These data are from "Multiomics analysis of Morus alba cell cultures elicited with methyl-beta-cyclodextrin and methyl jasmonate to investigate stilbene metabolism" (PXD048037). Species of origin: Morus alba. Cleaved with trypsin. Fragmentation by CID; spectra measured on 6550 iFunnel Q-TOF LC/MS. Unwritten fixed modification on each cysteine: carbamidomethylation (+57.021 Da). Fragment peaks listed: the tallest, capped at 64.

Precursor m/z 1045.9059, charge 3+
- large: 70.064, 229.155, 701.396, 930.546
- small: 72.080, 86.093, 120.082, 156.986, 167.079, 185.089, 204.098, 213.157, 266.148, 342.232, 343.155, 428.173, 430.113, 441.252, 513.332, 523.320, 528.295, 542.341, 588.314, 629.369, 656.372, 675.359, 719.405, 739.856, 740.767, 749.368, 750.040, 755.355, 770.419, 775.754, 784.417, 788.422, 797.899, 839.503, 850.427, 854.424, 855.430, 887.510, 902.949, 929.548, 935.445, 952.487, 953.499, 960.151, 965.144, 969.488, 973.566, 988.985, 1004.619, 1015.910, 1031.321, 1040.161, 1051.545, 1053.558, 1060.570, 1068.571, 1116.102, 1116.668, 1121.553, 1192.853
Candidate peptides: {"IVNTLNEGQVPSQDVVEVVVSPPFVFLPL": "60%"}
Measured neutral mass: 3134.696 Da
Peak assignments: 229.155 [y2 +PL], 929.548 [y8], 213.157 [b2 +IV], 784.417 [b7], 969.488 [b9 +GQ], 1068.571 [b10 +V], 523.320 [b5-H2O], 952.487 [b9-NH3], 1051.545 [b10-NH3], 441.252 [PPFV internal], 588.314 [PPFVF internal], 701.396 [PPFVFL internal], 70.064 [imm P], 72.080 [imm V], 120.082 [imm F]